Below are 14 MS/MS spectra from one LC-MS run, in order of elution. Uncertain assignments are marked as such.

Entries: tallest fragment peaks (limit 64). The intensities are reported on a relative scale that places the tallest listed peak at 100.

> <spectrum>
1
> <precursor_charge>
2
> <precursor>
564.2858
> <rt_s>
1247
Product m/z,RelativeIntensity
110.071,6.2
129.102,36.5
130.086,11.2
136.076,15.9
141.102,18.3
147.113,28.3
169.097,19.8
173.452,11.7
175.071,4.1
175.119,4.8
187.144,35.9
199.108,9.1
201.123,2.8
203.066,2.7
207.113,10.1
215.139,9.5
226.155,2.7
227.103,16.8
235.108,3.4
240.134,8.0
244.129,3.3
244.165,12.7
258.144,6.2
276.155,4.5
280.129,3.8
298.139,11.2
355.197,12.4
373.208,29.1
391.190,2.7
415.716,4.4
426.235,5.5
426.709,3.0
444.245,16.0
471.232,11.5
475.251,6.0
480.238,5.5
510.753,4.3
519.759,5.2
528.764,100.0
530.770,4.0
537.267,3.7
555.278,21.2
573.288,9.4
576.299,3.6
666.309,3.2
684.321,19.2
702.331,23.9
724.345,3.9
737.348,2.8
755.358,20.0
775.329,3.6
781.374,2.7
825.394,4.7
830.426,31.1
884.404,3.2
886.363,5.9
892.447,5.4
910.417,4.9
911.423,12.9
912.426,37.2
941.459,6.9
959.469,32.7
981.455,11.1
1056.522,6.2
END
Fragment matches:
147.113 → y1
276.155 → y2
373.208 → y3
444.245 → y4
573.288 → y5
702.331 → y6
830.426 → y7
415.716 → y7^2
959.469 → y8
480.238 → y8^2
1056.522 → y9
528.764 → y9^2
169.097 → b2
298.139 → b3
426.235 → b4
555.278 → b5
684.321 → b6
755.358 → b7
426.709 → b8^2
981.455 → b9
129.102 → y1-H2O
130.086 → y1-NH3
258.144 → y2-H2O
355.197 → y3-H2O
941.459 → y8-H2O
471.232 → y8-H2O^2
519.759 → y9-H2O^2
280.129 → b3-H2O
537.267 → b5-H2O
666.309 → b6-H2O
737.348 → b7-H2O
141.102 → a2
199.108 → internal PE-CO
227.103 → internal PE
ID: APEKEEAPEK
Reliability: near certain, 99%
Formula: C48H78N12O19

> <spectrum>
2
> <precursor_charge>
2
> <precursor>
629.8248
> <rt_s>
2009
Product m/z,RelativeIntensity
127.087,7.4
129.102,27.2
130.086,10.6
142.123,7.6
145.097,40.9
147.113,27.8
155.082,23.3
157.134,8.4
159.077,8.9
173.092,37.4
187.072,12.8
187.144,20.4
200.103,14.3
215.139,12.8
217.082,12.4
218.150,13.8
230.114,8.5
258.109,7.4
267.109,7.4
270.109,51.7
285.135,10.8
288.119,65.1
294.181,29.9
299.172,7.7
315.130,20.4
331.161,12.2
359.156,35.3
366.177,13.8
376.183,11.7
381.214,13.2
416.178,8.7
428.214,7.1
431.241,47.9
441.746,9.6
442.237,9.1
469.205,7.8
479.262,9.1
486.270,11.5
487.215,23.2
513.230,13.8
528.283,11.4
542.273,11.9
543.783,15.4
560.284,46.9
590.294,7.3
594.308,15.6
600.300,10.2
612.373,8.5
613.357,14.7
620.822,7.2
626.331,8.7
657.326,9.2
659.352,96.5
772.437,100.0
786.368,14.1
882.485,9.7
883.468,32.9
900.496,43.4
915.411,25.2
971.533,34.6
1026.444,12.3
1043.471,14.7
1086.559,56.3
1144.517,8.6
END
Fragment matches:
147.113 → y1
294.181 → y2
431.241 → y3
560.284 → y4
659.352 → y5
772.437 → y6
900.496 → y7
971.533 → y8
486.270 → y8^2
1086.559 → y9
543.783 → y9^2
594.308 → y10^2
173.092 → b2
288.119 → b3
359.156 → b4
487.215 → b5
600.300 → b6
129.102 → y1-H2O
130.086 → y1-NH3
542.273 → y4-H2O
882.485 → y7-H2O
883.468 → y7-NH3
441.746 → y7-H2O^2
442.237 → y7-NH3^2
155.082 → b2-H2O
270.109 → b3-H2O
469.205 → b5-H2O
145.097 → a2
331.161 → a4
620.822 → parent-H2O^2
159.077 → internal DA-CO
187.072 → internal DA
200.103 → internal AQ
217.082 → internal TD
267.109 → internal EH
285.135 → internal HF
315.130 → internal DAQ
366.177 → internal VEH
416.178 → internal TDAQ
428.214 → internal DAQI
479.262 → internal IVEH
ID: ATDAQIVEHFK
Reliability: near certain, 99%
Formula: C56H87N15O18

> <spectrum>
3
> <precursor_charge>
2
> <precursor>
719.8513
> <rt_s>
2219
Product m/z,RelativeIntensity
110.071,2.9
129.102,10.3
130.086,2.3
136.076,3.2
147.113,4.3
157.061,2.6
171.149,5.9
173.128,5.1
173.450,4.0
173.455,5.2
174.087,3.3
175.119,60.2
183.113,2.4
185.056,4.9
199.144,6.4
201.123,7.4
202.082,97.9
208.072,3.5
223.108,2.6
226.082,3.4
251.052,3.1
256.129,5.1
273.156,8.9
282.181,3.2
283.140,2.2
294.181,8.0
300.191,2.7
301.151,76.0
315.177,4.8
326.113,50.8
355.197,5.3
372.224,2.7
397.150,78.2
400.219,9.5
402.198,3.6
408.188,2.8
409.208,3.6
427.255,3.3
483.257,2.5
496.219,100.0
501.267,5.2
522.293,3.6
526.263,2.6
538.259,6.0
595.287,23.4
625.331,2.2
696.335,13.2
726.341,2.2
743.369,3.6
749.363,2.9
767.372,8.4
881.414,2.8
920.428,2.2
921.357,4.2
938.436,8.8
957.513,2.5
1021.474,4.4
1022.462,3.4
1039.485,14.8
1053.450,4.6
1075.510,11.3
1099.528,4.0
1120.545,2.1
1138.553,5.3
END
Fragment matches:
175.119 → y1
326.113 → y2
397.150 → y3
496.219 → y4
595.287 → y5
696.335 → y6
767.372 → y7
881.414 → y8
938.436 → y9
1039.485 → y10
1138.553 → y11
202.082 → b2
301.151 → b3
400.219 → b4
501.267 → b5
743.369 → b8
749.363 → y7-H2O
920.428 → y9-H2O
1021.474 → y10-H2O
1022.462 → y10-NH3
1120.545 → y11-H2O
185.056 → b2-NH3
283.140 → b3-H2O
483.257 → b5-H2O
726.341 → b8-NH3
174.087 → a2
273.156 → a3
372.224 → a4
171.149 → internal VV-CO
173.128 → internal VT-CO
183.113 → internal VT-H2O
199.144 → internal VV
201.123 → internal VT
282.181 → internal VVT-H2O
300.191 → internal VVT
ID: SNVVTGNATVVAC(triox)R
Reliability: very likely, 90%
Formula: C56H99N19O23S

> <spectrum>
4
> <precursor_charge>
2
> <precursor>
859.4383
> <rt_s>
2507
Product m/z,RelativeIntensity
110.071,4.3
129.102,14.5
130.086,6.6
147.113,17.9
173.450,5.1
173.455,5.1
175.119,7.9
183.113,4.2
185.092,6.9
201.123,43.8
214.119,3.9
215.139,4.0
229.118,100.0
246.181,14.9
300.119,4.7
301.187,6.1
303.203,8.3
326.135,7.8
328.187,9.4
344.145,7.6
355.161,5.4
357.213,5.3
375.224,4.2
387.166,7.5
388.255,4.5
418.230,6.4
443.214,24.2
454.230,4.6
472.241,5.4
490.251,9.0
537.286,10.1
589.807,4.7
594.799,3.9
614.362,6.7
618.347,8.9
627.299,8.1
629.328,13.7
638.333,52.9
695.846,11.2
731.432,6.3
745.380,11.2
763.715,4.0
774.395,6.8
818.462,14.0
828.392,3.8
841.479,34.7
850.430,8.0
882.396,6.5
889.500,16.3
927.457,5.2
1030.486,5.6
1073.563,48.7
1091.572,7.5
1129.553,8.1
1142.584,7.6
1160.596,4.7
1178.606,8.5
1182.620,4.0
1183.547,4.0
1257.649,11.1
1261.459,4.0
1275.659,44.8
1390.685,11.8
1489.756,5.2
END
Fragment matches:
147.113 → y1
246.181 → y2
375.224 → y3
490.251 → y4
618.347 → y5
731.432 → y6
818.462 → y7
889.500 → y8
1091.572 → y9
1178.606 → y10
589.807 → y10^2
1275.659 → y11
638.333 → y11^2
1390.685 → y12
695.846 → y12^2
1489.756 → y13
745.380 → y13^2
229.118 → b2
328.187 → b3
443.214 → b4
627.299 → b6
129.102 → y1-H2O
130.086 → y1-NH3
357.213 → y3-H2O
472.241 → y4-H2O
1073.563 → y9-H2O
537.286 → y9-H2O^2
1160.596 → y10-H2O
1257.649 → y11-H2O
629.328 → y11-H2O^2
882.396 → b8-H2O
201.123 → a2
850.430 → parent-H2O^2
185.092 → internal PS
300.119 → internal DPS
326.135 → internal EVD-H2O
344.145 → internal EVD
387.166 → internal PSW(ox)
ID: VEVDPSW(ox)ASLKDEVK
Reliability: very likely, 90%
Formula: C76H120N18O27

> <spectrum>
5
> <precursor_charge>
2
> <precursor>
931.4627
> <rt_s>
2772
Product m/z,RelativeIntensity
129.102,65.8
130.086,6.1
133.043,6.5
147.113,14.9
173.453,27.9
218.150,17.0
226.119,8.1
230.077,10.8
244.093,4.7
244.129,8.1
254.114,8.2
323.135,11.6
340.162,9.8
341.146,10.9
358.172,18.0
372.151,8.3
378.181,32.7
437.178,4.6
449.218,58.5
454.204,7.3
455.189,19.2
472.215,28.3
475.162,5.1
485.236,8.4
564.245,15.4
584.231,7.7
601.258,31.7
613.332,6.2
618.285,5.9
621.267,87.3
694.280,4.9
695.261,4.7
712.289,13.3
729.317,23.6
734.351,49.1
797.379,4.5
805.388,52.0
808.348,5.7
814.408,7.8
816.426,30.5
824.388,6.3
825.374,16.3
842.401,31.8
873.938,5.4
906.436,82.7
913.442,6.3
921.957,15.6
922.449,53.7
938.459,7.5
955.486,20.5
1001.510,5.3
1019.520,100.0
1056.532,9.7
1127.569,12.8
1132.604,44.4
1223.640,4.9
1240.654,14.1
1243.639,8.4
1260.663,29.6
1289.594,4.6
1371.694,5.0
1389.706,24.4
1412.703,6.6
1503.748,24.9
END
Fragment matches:
147.113 → y1
218.150 → y2
378.181 → y3
449.218 → y4
564.245 → y5
621.267 → y6
734.351 → y7
805.388 → y8
906.436 → y9
1019.520 → y10
1132.604 → y11
1260.663 → y12
1389.706 → y13
1503.748 → y14
816.426 → y15^2
873.938 → y16^2
230.077 → b2
358.172 → b3
472.215 → b4
601.258 → b5
729.317 → b6
842.401 → b7
955.486 → b8
1056.532 → b9
1127.569 → b10
1240.654 → b11
1412.703 → b13
129.102 → y1-H2O
130.086 → y1-NH3
1001.510 → y10-H2O
1243.639 → y12-NH3
1371.694 → y13-H2O
340.162 → b3-H2O
341.146 → b3-NH3
454.204 → b4-H2O
455.189 → b4-NH3
584.231 → b5-NH3
712.289 → b6-NH3
824.388 → b7-H2O
825.374 → b7-NH3
938.459 → b8-NH3
814.408 → a7
921.957 → parent-H2O^2
922.449 → parent-NH3^2
244.093 → internal NE
244.129 → internal DK
372.151 → internal NEQ
485.236 → internal NEQI
133.043 → immonium C(cam)
ID: NDKNEQILTAIGDAC(cam)AK at M+1
Reliability: near certain, 99%
Formula: C76H129N23O29S

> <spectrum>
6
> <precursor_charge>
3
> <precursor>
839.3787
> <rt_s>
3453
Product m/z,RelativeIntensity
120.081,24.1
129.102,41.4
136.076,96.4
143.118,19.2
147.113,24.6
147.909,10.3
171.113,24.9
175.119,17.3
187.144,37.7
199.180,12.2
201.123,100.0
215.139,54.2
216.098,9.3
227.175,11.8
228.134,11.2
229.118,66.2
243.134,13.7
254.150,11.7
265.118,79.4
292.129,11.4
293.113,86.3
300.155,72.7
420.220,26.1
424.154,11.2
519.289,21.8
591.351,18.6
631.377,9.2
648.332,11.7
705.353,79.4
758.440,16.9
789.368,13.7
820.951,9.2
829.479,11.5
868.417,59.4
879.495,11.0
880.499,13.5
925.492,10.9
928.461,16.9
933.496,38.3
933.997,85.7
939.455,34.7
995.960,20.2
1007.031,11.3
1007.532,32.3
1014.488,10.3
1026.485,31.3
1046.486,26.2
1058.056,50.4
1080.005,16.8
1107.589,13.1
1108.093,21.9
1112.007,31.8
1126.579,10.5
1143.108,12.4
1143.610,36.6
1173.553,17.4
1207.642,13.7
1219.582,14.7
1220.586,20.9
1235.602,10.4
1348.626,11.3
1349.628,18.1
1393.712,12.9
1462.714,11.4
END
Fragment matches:
175.119 → y1
420.220 → y4
519.289 → y5
648.332 → y6
705.353 → y7
868.417 → y8
939.455 → y9
1026.485 → y10
1173.553 → y11
789.368 → y14^2
995.960 → y18^2
1046.486 → y19^2
1112.007 → y20^2
293.113 → b2
424.154 → b3
1014.488 → y19-CH4SO^2
1080.005 → y20-CH4SO^2
265.118 → a2
292.129 → internal AYG
120.081 → immonium F
136.076 → immonium Y
ID: YEMTGDQLKEM(ox)FSAYGEVSSAR at M+1
Reliability: near certain, 99%
Formula: C107H163N27O39S2

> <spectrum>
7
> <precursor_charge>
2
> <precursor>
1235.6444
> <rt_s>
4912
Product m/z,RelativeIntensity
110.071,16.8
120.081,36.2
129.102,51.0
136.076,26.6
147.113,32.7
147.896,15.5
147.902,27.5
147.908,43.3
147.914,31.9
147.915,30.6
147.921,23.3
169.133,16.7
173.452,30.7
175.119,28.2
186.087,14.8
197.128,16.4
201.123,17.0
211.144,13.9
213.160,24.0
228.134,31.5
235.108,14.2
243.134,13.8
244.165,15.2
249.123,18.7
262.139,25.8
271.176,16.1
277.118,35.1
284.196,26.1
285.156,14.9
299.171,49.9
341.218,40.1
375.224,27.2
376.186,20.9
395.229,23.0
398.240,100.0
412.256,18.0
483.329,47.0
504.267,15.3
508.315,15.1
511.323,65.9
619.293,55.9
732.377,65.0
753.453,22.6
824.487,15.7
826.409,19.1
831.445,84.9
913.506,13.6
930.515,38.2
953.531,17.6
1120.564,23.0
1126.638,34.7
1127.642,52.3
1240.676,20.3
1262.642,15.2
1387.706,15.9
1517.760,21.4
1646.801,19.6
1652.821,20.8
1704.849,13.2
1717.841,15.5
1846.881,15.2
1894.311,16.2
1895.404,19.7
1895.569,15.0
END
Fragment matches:
147.113 → y1
262.139 → y2
375.224 → y3
504.267 → y4
619.293 → y5
732.377 → y6
831.445 → y7
930.515 → y8
1126.638 → y10
1240.676 → y11
1387.706 → y12
213.160 → b2
341.218 → b3
398.240 → b4
511.323 → b5
753.453 → b7
824.487 → b8
953.531 → b9
129.102 → y1-H2O
483.329 → a5
169.133 → internal PV-CO
186.087 → internal QG
197.128 → internal PV
228.134 → internal VQ
243.134 → internal IE
284.196 → internal GII
285.156 → internal VQG
299.171 → internal QGI
412.256 → internal QGII
1127.642 → y10 iso1
ID: IVQGIIEAEEM(ox)NPVVVLDEIDK at M+1
Reliability: very likely, 90%
Runners-up: IVQGIIEAEEM(ox)N(deam)PVVVLDEIDK [long shot, 5%]
Formula: C108H181N25O38S

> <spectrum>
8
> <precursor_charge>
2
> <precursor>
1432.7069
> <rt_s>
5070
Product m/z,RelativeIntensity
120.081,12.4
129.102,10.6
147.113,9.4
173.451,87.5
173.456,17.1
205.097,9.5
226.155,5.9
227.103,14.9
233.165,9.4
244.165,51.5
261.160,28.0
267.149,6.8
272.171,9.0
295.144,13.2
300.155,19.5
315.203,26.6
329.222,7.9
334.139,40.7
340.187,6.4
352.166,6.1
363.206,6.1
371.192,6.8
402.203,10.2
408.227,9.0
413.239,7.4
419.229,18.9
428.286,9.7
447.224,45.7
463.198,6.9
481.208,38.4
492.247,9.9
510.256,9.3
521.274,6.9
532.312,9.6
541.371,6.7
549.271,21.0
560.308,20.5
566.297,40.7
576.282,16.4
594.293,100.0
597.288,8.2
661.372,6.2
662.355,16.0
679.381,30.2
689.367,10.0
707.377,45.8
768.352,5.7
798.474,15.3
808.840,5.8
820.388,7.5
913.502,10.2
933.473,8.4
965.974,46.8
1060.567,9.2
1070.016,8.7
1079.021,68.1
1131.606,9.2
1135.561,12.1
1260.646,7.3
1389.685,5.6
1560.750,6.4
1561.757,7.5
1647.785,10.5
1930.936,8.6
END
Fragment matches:
147.113 → y1
244.165 → y2
315.203 → y3
428.286 → y4
541.371 → y5
798.474 → y7
913.502 → y8
1060.567 → y9
1131.606 → y10
1260.646 → y11
1389.685 → y12
1560.750 → y14
1647.785 → y15
1930.936 → y18
965.974 → y18^2
1079.021 → y20^2
1135.561 → y21^2
261.160 → b2
408.227 → b3
594.293 → b5
707.377 → b6
933.473 → b8
129.102 → y1-H2O
226.155 → y2-H2O
1070.016 → y20-H2O^2
576.282 → b5-H2O
689.367 → b6-H2O
233.165 → a2
566.297 → a5
679.381 → a6
205.097 → internal FG
227.103 → internal PE
267.149 → internal FF-CO
295.144 → internal FF
300.155 → internal GEI
334.139 → internal FGE
340.187 → internal EIP
352.166 → internal FFG
371.192 → internal QEL
447.224 → internal FGEI
481.208 → internal FFGE
510.256 → internal PEPSV
597.288 → internal PEPSVS
120.081 → immonium F
1561.757 → y14 iso1
ID: IFFGEIPEPSVSGNEEAFDQELLAPK at M+1
Reliability: near certain, 99%
Formula: C131H195N29O43

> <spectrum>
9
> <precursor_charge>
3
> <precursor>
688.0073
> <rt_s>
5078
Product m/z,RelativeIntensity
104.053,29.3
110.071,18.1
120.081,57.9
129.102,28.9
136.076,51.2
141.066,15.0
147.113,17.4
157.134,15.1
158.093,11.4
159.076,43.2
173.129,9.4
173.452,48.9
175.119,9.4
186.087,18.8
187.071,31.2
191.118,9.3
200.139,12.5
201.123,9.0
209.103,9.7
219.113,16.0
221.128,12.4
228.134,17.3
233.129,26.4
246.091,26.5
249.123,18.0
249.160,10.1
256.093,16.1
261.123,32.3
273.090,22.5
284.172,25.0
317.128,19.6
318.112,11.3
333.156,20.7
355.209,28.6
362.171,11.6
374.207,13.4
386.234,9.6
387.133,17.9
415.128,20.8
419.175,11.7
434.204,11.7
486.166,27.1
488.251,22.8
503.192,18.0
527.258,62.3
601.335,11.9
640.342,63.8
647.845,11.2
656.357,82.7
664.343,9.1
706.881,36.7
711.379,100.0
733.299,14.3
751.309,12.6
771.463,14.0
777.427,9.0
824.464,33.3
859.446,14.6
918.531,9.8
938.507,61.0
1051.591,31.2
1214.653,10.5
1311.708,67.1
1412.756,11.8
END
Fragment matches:
147.113 → y1
284.172 → y2
355.209 → y3
527.258 → y5
640.342 → y6
711.379 → y7
824.464 → y8
938.507 → y9
1051.591 → y10
1214.653 → y11
1311.708 → y12
656.357 → y12^2
1412.756 → y13
706.881 → y13^2
187.071 → b2
318.112 → b3
503.192 → b5
751.309 → b7
129.102 → y1-H2O
647.845 → y12-NH3^2
415.128 → b4-NH3
486.166 → b5-NH3
733.299 → b7-H2O
159.076 → a2
158.093 → internal NA-CO
186.087 → internal NA
191.118 → internal AF-CO
200.139 → internal LN-CO
209.103 → internal AH
219.113 → internal AF
221.128 → internal FT-CO
228.134 → internal LN
233.129 → internal PY-CO
246.091 → internal MN
249.123 → internal FT
261.123 → internal PY
317.128 → internal AMN
333.156 → internal NAF
362.171 → internal TPY
374.207 → internal PYL
434.204 → internal NAFT
488.251 → internal PYLN
601.335 → internal PYLNL
104.053 → immonium M
110.071 → immonium H
120.081 → immonium F
136.076 → immonium Y
ID: N(deam)AMNAFTPYLNLALGDAHK
Reliability: likely, 70%
Runners-up: NAMN(deam)AFTPYLNLALGDAHK [long shot, 25%]

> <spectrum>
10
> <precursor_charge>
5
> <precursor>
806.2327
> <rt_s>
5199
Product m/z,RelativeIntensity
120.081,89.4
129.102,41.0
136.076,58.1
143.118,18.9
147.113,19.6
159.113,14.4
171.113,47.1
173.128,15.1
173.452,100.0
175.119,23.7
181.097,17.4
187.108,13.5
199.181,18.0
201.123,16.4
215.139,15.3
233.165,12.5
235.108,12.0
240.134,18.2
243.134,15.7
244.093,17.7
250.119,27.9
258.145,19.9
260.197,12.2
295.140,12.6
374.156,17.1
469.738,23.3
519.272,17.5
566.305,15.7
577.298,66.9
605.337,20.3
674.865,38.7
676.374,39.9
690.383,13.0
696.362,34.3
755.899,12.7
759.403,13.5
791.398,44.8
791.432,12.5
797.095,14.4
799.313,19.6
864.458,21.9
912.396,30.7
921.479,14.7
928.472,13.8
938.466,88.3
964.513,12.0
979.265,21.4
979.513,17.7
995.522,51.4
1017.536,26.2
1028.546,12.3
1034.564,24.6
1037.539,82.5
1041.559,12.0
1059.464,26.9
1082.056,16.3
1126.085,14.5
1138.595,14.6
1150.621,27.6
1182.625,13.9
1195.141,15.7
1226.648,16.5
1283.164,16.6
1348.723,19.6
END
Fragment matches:
175.119 → y1
605.337 → y5
676.374 → y6
791.398 → y7
938.466 → y8
469.738 → y8^2
1037.539 → y9
519.272 → y9^2
1150.621 → y10
1348.723 → y12
674.865 → y12^2
1017.536 → y19^2
1082.056 → y20^2
1138.595 → y21^2
759.403 → y21^3
1195.141 → y22^2
797.095 → y22^3
171.113 → b2
258.145 → b3
864.458 → b8
1034.564 → b10
696.362 → b13^2
240.134 → b3-H2O
143.118 → a2
173.128 → internal SI-CO
201.123 → internal SI
215.139 → internal TI
243.134 → internal LE
120.081 → immonium F
ID: IGSILQHDLGLEDFVLIESGKDAINPTIVFDASSQKR at M+1
Reliability: very likely, 90%
Formula: C179H289N47O58

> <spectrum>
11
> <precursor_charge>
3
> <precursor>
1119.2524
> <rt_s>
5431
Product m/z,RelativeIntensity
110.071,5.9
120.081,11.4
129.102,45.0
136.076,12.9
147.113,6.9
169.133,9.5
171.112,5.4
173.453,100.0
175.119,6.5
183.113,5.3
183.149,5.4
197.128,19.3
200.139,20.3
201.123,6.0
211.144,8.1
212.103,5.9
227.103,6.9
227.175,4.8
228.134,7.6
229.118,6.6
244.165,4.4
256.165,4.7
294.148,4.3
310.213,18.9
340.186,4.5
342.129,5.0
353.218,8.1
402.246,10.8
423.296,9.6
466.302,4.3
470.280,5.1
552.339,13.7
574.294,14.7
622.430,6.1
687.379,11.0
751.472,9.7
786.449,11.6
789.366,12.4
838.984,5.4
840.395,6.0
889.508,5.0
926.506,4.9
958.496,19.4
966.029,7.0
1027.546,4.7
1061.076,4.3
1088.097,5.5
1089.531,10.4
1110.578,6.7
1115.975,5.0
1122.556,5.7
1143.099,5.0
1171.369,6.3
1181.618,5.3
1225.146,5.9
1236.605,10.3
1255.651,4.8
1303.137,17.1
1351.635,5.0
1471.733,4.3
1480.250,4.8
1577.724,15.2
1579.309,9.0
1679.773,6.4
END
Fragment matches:
175.119 → y1
402.246 → y3
574.294 → y5
687.379 → y6
786.449 → y7
958.496 → y9
1089.531 → y10
1236.605 → y11
1351.635 → y12
1577.724 → y14
789.366 → y14^2
1480.250 → y26^2
200.139 → b2
622.430 → b6
751.472 → b7
838.984 → b15^2
889.508 → b16^2
1471.733 → y26-NH3^2
183.113 → b2-NH3
310.213 → internal PVI
340.186 → internal LEP
342.129 → internal PED
423.296 → internal PVIL
470.280 → internal PIMK
552.339 → internal PVILE
120.081 → immonium F
ID: AKPVILEPIMKVEVETPEDFMGDVIGDLNR at M+1
Reliability: near certain, 99%
Formula: C149H244N36O47S2

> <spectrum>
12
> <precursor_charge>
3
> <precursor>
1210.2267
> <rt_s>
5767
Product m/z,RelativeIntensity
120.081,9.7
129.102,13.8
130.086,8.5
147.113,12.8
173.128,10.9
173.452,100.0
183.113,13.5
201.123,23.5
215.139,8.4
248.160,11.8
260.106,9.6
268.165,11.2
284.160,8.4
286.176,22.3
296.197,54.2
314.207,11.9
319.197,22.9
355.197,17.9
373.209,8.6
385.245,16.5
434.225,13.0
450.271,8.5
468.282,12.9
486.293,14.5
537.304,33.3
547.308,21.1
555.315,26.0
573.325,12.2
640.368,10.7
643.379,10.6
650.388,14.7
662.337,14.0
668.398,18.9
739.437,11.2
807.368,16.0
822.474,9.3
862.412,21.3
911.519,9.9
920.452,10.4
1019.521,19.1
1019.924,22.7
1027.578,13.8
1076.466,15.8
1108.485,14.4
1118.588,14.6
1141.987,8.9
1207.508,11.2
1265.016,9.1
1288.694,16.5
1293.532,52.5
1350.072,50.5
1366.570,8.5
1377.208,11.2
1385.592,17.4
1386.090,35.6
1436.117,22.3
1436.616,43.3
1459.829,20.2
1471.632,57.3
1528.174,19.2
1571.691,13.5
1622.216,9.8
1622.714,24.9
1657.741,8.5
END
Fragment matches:
147.113 → y1
248.160 → y2
319.197 → y3
434.225 → y4
547.308 → y5
662.337 → y6
862.412 → y8
1108.485 → y10
1366.570 → y12
1019.924 → y19^2
1076.466 → y20^2
1141.987 → y21^2
1207.508 → y22^2
1265.016 → y23^2
1293.532 → y24^2
1350.072 → y25^2
1385.592 → y26^2
1436.117 → y27^2
1471.632 → y28^2
1528.174 → y29^2
1571.691 → y30^2
1622.216 → y31^2
1657.741 → y32^2
201.123 → b2
314.207 → b3
385.245 → b4
486.293 → b5
573.325 → b6
129.102 → y1-H2O
130.086 → y1-NH3
183.113 → b2-H2O
296.197 → b3-H2O
468.282 → b5-H2O
555.315 → b6-H2O
668.398 → b7-H2O
739.437 → b8-H2O
911.519 → b10-H2O
173.128 → a2
215.139 → internal TI
268.165 → internal TIA-H2O
286.176 → internal TIA
373.209 → internal IATS
1386.090 → y26^2 iso1
1436.616 → y27^2 iso1
1622.714 → y31^2 iso1
ID: VTIATSIATAIGDMMLGGEGDEKEEMDAEDLDATK at M+1
Reliability: near certain, 99%
Formula: C149H247N37O61S3

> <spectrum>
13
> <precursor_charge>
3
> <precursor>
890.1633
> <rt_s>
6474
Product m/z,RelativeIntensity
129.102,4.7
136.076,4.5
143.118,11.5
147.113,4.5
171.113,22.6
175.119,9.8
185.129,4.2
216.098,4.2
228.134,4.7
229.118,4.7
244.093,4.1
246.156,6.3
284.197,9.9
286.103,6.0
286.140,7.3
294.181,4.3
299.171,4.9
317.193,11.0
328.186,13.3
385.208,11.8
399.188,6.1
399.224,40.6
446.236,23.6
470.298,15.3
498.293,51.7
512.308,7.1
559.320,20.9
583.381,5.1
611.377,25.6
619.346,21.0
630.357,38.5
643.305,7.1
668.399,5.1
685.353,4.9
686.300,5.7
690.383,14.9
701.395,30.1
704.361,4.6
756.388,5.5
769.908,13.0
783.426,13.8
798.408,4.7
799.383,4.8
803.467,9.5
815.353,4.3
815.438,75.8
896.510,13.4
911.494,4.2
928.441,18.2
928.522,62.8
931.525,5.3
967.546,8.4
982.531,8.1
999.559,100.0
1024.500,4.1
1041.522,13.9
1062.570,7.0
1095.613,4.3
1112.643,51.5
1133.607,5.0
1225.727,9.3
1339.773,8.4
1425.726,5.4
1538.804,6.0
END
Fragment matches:
175.119 → y1
246.156 → y2
317.193 → y3
446.236 → y4
559.320 → y5
630.357 → y6
701.395 → y7
815.438 → y8
928.522 → y9
999.559 → y10
1112.643 → y11
1225.727 → y12
1339.773 → y13
798.408 → y8-NH3
911.494 → y9-NH3
982.531 → y10-NH3
1095.613 → y11-NH3
143.118 → internal IG-CO
171.113 → internal IG
185.129 → internal IA
216.098 → internal TN
228.134 → internal NL
229.118 → internal LD
244.093 → internal DQ
286.140 → internal IGD
299.171 → internal ALN
328.186 → internal VLD
385.208 → internal DVIG
399.224 → internal IGDI
ID: SVLDVIGDIADQTNLLALNAAIEAAR at M+2
Reliability: very likely, 85%
Formula: C115H196N32O40

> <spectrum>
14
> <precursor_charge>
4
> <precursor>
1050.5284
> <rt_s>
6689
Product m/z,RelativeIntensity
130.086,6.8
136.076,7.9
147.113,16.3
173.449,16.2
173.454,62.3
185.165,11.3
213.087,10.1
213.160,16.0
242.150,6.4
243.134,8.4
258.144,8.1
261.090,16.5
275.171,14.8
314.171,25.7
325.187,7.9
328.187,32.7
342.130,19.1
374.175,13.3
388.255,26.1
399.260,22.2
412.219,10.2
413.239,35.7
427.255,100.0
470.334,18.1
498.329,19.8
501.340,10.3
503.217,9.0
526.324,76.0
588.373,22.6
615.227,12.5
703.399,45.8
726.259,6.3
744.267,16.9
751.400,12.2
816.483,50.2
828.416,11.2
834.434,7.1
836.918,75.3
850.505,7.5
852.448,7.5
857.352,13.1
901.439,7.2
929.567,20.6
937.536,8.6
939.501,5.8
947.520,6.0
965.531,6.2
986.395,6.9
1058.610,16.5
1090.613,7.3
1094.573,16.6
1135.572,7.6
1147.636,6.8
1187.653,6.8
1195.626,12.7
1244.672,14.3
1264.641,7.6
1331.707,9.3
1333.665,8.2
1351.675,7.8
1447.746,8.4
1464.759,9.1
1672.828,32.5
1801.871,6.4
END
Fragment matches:
147.113 → y1
275.171 → y2
388.255 → y3
501.340 → y4
588.373 → y5
703.399 → y6
816.483 → y7
929.567 → y8
1058.610 → y9
1187.653 → y10
1244.672 → y11
1331.707 → y12
1672.828 → y15
836.918 → y15^2
1801.871 → y16
901.439 → y16^2
213.160 → b2
328.187 → b3
427.255 → b4
526.324 → b5
850.505 → b8
937.536 → b9
130.086 → y1-NH3
258.144 → y2-NH3
185.165 → a2
399.260 → a4
498.329 → a5
213.087 → internal PD
242.150 → internal LQ
243.134 → internal LE
314.171 → internal VDV
325.187 → internal PVQ
342.130 → internal EPD
412.219 → internal PVQS
413.239 → internal VDVV
615.227 → internal PDESGE
ID: IVDVVPVQSPLETLETSSLM(ox)ELEPDESGEEILDSLLQK at M+1
Reliability: very likely, 85%
Runners-up: IVDVVPVQSP(ox)LETLETSSLMELEPDESGEEILDSLLQK at M+1 [long shot, 5%]
Formula: C182H301N41O69S

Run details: Organisms in this study: Sulfurospirillum multivorans and Sulfurospirillum cavolei NBRC 109482. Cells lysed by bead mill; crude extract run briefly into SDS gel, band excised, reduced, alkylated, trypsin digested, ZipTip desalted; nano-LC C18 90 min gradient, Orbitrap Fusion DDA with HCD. Conditions of this sample: material: cells; extract: crude extract, short SDS gel cleanup. Proteolytic enzyme: trypsin. The fragmentation method was HCD, and the measurements were made on Orbitrap Fusion.